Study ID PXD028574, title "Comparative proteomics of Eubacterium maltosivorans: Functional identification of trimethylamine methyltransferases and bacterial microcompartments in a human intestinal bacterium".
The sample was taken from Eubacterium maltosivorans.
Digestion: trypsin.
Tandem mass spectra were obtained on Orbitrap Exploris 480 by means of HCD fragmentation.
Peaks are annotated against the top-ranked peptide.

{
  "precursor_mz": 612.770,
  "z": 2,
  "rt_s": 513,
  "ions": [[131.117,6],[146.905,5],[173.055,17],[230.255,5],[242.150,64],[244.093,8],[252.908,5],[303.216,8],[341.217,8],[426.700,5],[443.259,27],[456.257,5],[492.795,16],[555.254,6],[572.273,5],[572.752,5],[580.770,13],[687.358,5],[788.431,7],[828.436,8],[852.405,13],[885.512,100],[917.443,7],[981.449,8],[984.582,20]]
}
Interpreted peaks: {"y2": 303.22, "y6": 852.41, "y6++": 426.70, "y7": 981.45, "y9++": 555.25, "b2": 173.06, "b3": 244.09, "y5-CH4SO": 687.36, "y7-CH4SO": 917.44, "precursor-CH4SO++": 580.77}
Match: DGAETM[+15.9949]WDRK
Probability correct: 0.98
Matched intensity: 24%
Bond coverage: 5 of 9
Source protein: Carbon monoxide dehydrogenase (cooS, A0A4P9CC47)
Position in protein: 22-31
Measured neutral mass: 1223.525 Da
Residues the ladder does not order: T5-D8, R9-K10